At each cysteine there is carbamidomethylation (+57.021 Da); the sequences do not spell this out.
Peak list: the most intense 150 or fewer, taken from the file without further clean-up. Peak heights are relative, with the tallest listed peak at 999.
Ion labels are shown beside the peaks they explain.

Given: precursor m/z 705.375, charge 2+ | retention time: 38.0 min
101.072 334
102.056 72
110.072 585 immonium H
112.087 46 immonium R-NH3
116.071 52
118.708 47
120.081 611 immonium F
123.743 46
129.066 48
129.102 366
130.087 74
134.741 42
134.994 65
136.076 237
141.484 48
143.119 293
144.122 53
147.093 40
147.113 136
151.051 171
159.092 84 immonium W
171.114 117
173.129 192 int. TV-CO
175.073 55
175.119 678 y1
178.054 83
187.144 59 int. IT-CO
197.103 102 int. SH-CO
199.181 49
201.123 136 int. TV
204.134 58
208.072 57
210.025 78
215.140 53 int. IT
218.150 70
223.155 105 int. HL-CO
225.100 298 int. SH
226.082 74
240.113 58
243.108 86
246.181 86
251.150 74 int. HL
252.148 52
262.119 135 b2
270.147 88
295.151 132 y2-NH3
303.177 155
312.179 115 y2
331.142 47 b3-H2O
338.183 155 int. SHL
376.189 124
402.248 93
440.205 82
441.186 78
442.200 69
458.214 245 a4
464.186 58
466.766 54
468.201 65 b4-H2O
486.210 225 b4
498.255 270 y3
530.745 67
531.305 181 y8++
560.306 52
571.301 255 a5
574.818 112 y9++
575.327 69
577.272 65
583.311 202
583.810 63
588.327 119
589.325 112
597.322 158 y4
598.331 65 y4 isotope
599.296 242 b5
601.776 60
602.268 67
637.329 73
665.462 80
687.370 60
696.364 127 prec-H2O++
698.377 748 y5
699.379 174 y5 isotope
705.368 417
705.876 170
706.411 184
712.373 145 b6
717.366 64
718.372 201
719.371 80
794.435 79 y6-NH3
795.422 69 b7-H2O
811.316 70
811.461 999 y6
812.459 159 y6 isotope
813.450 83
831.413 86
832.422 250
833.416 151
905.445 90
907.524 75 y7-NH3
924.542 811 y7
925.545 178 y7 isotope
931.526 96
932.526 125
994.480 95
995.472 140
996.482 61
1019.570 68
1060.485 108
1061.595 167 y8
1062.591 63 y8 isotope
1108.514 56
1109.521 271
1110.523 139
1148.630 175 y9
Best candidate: FNSHLITVWHR
Reliability: firm, 99%
Mods: none | Formula: C66H96N20O15 | Protein match: Eukaryotic translation initiation factor 4E type 3 (FUG_LOCUS122233, A0A2H3HRQ1) | Species: Gibberella zeae | Observed mass: 1408.735 Da

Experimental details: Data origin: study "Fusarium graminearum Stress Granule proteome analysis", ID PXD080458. The material is from Fusarium graminearum. Recorded for this sample: extract: stress granule-enriched fraction. Digested with trypsin. MS used: Q Exactive.